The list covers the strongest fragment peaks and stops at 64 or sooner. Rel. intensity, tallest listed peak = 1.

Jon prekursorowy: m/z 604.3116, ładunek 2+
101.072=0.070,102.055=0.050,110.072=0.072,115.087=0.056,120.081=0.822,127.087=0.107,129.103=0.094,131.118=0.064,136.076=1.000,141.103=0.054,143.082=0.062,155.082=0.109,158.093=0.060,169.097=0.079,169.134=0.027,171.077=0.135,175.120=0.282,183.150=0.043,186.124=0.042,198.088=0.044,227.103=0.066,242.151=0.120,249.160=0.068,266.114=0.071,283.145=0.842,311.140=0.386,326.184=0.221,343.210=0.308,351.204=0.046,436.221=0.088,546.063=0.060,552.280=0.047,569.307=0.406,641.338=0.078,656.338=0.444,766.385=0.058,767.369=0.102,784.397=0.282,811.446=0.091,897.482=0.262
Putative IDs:
  FYLQSPEPAR: near certain
Molecular formula: C56H82N14O16; Mass error: +4.4 ppm; Backbone bonds with an ion: 6 of 9; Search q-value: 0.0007; Species: Equus caballus
Ion assignments: 101.072 is immonium Q; 102.055 is immonium E; 120.081 is immonium F; 136.076 is immonium Y; 141.103 is PA-CO internal; 158.093 is y1-NH3; 169.097 is PA internal; 175.120 is y1; 227.103 is PE internal; 242.151 is LQ internal; 283.145 is a2; 311.140 is b2; 326.184 is y3-NH3; 343.210 is y3; 552.280 is b4; 569.307 is y5; 656.338 is y6; 766.385 is y7-H2O; 767.369 is y7-NH3; 784.397 is y7; 897.482 is y8

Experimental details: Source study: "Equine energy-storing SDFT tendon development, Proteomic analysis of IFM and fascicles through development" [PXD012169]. Derived from Equus caballus. Conditions of this sample: material: superficial digital flexor tendon interfascicular matrix. Peptides were generated by digestion with trypsin. Measured on Q Exactive.